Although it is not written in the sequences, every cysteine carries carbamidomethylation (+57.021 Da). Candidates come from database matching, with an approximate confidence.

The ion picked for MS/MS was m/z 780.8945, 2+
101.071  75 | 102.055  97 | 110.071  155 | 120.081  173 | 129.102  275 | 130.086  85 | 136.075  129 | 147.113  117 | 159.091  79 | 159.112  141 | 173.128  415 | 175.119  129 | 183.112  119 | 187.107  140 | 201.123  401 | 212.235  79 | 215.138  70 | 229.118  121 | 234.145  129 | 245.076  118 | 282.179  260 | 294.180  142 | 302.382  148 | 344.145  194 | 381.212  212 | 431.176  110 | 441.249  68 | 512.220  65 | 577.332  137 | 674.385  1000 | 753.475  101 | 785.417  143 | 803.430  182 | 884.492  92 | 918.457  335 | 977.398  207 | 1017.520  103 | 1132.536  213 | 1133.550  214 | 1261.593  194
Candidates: {"ISVEDVDEPPVFSK": "99%"}
Molecular formula: C70H109N15O25 | Matched intensity: 81% | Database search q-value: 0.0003
Ion assignments:
102.055	immonium E
120.081	immonium F
129.102	y1-H2O+
130.086	y1-NH3+
147.113	y1+
159.112	SV-CO internal
173.128	a2+
183.112	b2-H2O+
187.107	SV internal
201.123	b2+
229.118	VE internal
234.145	y2+
245.076	ED internal
282.179	b3-H2O+
294.180	PPV internal
344.145	VED internal
381.212	y3+
431.176	SVED internal
441.249	PPVF internal
577.332	y5+
674.385	y6+
785.417	y7-H2O+
803.430	y7+
918.457	y8+
1017.520	y9+
1132.536	y10+
1133.550	y10+ isotope
1261.593	y11+

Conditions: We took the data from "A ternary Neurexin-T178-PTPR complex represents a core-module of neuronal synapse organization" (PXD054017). Species listed for the study: Mus musculus and Rattus norvegicus. Experimental condition: material: brain membrane fraction; treatment: none (input membranes); method: Q Exactive HF-X, HCD top25. Protein digestion was performed with trypsin. For these spectra the fragmentation method was HCD.